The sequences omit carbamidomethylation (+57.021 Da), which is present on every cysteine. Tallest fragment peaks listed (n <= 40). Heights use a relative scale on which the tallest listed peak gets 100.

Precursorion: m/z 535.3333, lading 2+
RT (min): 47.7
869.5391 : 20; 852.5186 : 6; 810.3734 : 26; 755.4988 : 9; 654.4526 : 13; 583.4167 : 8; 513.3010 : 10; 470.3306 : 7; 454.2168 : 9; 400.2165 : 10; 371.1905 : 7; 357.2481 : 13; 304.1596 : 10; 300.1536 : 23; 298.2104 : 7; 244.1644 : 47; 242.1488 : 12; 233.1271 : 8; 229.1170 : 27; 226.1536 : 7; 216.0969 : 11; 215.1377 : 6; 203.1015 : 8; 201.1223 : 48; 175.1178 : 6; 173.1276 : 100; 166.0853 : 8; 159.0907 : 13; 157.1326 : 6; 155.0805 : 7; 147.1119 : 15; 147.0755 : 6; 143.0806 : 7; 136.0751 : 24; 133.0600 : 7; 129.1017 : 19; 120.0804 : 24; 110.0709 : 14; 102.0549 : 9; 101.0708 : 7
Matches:
  SLNTAILLPK (very high, 99%)
Modifications: none | Precursor error: -2.1 ppm | Matched intensity: 54% | Backbone bonds with an ion: 8 of 9 | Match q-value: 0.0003 | Protein: Dolichyl-diphosphooligosaccharide--protein glycosyltransferase subunit 2 (LOC116290094, A0A6P8HJS3) | Protein positions: 164-173 | Peptide ends: one end was not made by the enzyme
Annotation: 129.1017 -> y1-H2O | 147.1119 -> y1 | 173.1276 -> a2 | 201.1223 -> b2 | 216.0969 -> int. NT | 226.1536 -> y2-H2O | 244.1644 -> y2 | 298.2104 -> int. AIL | 357.2481 -> y3 | 400.2165 -> int. LNTA | 470.3306 -> y4 | 583.4167 -> y5 | 654.4526 -> y6 | 755.4988 -> y7 | 852.5186 -> y8-NH3 | 869.5391 -> y8

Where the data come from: The sample is from Actinia fragacea. Sample conditions: extract: SDT buffer protein extract, trypsin digest. Proteolytic enzyme: trypsin. The mass spectrometer used was Q Exactive HF, with HCD as the fragmentation method.